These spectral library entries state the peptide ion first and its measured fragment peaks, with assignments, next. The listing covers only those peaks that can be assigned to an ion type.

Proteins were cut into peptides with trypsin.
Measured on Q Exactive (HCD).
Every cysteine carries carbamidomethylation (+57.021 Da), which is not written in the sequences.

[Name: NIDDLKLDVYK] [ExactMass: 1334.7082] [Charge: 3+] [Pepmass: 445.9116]
mz|RA|assignment
129.102|100|y1-H2O
130.086|29|y1-NH3
136.076|64|imm(Y)
147.113|47|y1
200.139|70|a2
228.134|8|b2
292.165|5|y2-H2O
310.176|30|y2
328.186|6|internal LDV
344.145|5|internal IDD
357.213|4|internal DLK
374.715|4|y6-NH3++
383.229|8|y6++
409.244|15|y3
439.771|18|y7++
497.284|9|y8++
524.271|17|y4
546.290|5|y9-NH3++
554.798|23|y9++
619.344|4|y5-H2O
637.355|29|y5
765.450|15|y6
Conf.: 99%

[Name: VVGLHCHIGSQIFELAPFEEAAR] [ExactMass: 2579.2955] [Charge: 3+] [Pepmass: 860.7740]
mz|RA|assignment
199.144|6|b2
246.156|11|y2
256.166|8|b3
277.118|7|internal FE
317.193|6|y3
390.203|6|internal IFE
410.204|18|y7++
446.237|6|y4
487.257|4|b9++
506.308|4|b5
521.768|4|b10-H2O++
530.775|5|b10++
575.280|6|y5
585.796|24|b11-H2O++
594.801|43|b11++
651.343|28|b12++
722.347|8|y6
724.877|13|b13++
775.405|6|a7
789.399|31|b14++
803.399|11|b7
819.400|100|y7
845.942|6|b15++
846.441|7|b15++ 13C
890.437|40|y8
916.485|8|b8
973.511|4|b9
1003.521|23|y9
1042.527|4|b10-H2O
1132.564|20|y10
1188.597|8|b11
1279.632|27|y11
1301.683|6|b12
1392.717|5|y12
Conf.: 99%